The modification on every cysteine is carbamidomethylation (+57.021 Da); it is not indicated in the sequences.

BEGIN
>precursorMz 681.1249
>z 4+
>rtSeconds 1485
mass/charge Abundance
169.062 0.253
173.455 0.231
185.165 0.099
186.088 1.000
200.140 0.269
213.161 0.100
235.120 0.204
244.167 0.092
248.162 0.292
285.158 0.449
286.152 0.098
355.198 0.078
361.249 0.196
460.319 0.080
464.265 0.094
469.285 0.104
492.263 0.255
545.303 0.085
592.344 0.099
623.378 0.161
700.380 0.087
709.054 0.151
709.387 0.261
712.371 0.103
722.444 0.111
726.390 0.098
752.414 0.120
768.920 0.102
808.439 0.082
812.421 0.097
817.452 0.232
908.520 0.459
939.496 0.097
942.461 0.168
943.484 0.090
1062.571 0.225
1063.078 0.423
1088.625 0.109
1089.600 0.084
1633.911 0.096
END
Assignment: GQVLAKPGSIHPHTN[Deamidated]FKGEVYVLTK (0.95)
Modifications: deamidation on N15; Error: +2.0 ppm; Bonds covered: 14 of 24; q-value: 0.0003; Protein: Elongation factor Tu (tuf, Q8R603); Observed mass: 2720.470 Da
Annotated peaks:
  186.088 b2
  908.520 y8
  285.158 b3
  1063.078 y19(2+)
  248.162 y2
  200.140 internal AK
  709.387 y19(3+) isotope
  492.263 internal PGSIH
  169.062 b2-17
  817.452 y14(2+)
  235.120 internal HP
  361.249 y3
  623.378 y5
  709.054 y19(3+)
  722.444 y6
  1088.625 b11
  469.285 b5
  768.920 y13(2+)
  213.161 internal VL
  592.344 y10(2+)
  185.165 internal VL-28
  700.380 y12(2+)
  545.303 y14(3+)
  808.439 y14-18(2+)
  460.319 y4

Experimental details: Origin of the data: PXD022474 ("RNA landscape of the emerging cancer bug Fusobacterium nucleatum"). This sample is of Fusobacterium nucleatum subsp. nucleatum ATCC 23726 origin. Experimental condition: strain: ATCC 23726. The proteins had been digested by trypsin. For these measurements the instrument was Orbitrap Fusion and fragmentation was done by HCD.